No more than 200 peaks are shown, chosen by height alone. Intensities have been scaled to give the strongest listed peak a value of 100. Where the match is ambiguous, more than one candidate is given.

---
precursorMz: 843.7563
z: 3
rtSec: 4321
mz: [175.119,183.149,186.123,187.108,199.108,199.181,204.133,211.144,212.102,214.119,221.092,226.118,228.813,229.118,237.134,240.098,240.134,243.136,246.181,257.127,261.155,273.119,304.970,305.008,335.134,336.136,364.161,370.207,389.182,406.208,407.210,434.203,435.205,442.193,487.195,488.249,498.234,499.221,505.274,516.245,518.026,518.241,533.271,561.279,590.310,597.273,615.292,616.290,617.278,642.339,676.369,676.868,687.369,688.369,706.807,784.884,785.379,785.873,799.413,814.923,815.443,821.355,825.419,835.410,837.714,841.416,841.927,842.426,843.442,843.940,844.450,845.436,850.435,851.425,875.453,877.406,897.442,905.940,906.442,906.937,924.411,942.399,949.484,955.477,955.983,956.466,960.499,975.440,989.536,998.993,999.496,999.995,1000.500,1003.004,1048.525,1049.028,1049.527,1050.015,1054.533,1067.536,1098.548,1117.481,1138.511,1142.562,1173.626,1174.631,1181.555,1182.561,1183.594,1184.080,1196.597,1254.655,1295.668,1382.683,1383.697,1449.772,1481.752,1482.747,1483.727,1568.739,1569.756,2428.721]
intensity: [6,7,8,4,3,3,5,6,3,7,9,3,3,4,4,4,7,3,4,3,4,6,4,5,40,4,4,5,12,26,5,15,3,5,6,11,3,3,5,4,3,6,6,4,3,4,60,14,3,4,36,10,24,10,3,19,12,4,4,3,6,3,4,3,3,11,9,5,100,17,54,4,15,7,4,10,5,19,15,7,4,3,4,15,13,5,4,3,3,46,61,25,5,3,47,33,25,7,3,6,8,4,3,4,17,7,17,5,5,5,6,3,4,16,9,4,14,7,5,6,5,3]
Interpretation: YGNVVSVEIPRPTPEFEPPGC[Carbamidomethyl]GK [high, 99%]
Modifications: carbamidomethylation on C21
Molecular formula: C113H173N29O35S
Monoisotopic mass: 2528.2370 Da
Precursor mass error: +4.0 ppm
Bonds covered: 13 of 22
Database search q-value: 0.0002
Fragment ions:
| m/z | ion |
|---|---|
| 204.133 | y2 +GK |
| 364.161 | y3 +C[Carbamidomethyl] |
| 518.241 | y5 +PG |
| 615.292 | y6 +P |
| 1568.739 | y14 |
| 784.884 | y14(2+) |
| 841.416 | y15(2+) +I |
| 905.940 | y16(2+) +E |
| 955.477 | y17(2+) +V |
| 998.993 | y18(2+) +S |
| 1048.525 | y19(2+) +V |
| 1183.594 | y22(2+) +GNV |
| 221.092 | b2 +YG |
| 335.134 | b3 +N |
| 434.203 | b4 +V |
| 533.271 | b5 +V |
| 186.123 | y2-H2O |
| 187.108 | y2-NH3 |
| 516.245 | b5-NH3 |
| 406.208 | a4 |
| 505.274 | a5 |
| 183.149 | int(IP-CO) |
| 199.108 | int(PT) |
| 211.144 | int(IP) |
| 214.119 | int(NV) |
| 229.118 | int(VE) |
| 243.136 | int(EI) |
| 370.207 | int(GNVV) |
| 336.136 | b3+i |
| 407.210 | a4+i |
| 435.205 | b4+i |
| 616.290 | y6+i |
| 785.379 | y14(2+)+i |
| 906.442 | y16(2+)+i |
| 906.937 | y16(2+)+2i |
| 955.983 | y17(2+)+i |
| 999.496 | y18(2+)+i |
| 999.995 | y18(2+)+2i |
| 1000.500 | y18(2+)+3i |
| 1049.028 | y19(2+)+i |
| 1049.527 | y19(2+)+2i |

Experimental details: Proteins were proteolysed with trypsin. Mass spectrometer Q Exactive HF-X, fragmentation HCD.